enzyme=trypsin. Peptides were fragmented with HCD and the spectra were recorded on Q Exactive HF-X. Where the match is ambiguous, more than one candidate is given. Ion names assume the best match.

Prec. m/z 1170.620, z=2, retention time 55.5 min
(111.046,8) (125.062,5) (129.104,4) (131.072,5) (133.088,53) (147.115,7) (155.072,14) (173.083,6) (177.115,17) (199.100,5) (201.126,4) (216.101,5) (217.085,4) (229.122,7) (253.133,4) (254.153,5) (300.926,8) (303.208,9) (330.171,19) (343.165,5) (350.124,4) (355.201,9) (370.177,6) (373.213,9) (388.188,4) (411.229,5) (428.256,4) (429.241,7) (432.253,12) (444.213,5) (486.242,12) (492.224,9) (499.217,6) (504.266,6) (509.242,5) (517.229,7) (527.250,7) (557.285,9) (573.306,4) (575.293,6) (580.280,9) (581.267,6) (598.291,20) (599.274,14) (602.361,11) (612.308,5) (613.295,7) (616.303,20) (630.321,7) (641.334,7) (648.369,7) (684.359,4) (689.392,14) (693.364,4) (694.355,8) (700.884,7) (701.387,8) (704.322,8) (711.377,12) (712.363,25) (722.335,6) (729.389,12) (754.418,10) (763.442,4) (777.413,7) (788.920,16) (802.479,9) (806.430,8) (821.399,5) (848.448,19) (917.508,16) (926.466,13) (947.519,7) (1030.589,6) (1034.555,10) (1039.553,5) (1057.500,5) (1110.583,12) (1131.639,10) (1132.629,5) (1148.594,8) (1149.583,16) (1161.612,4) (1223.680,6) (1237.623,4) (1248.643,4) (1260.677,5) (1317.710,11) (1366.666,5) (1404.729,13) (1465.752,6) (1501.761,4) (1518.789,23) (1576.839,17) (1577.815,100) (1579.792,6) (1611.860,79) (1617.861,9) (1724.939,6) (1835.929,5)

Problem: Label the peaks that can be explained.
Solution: 147.115 y1 +K, 504.266 y4 +EEV, 641.334 y5 +H, 754.418 y6 +L, 926.466 y8 +GD, 1039.553 y9 +L, 1110.583 y10 +A, 1223.680 y11 +L, 1611.860 y14 +PYQ, 806.430 y14^2, 1724.939 y15 +I, 229.122 b2 +VE, 343.165 b3 +N, 444.213 b4 +T, 616.303 b6 +TA, 729.389 b7 +I, 129.104 y1-H2O, 527.250 b5-H2O, 598.291 b6-H2O, 599.274 b6-NH3, 711.377 b7-H2O, 712.363 b7-NH3, 201.126 a2, 701.387 a7, 1161.612 p-H2O^2, 388.188 int NTTA, 509.242 int LHEE, 573.306 int PYQLA

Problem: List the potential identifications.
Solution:
  VENTTAIPYQLALGDLHEEVK: 0.99

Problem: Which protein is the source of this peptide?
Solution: Peptidase M16 (CNY62_03405, A0A1D2KBB4, Brochothrix thermosphacta), residues 254 to 274; the same sequence is also encoded elsewhere (other genes: 1).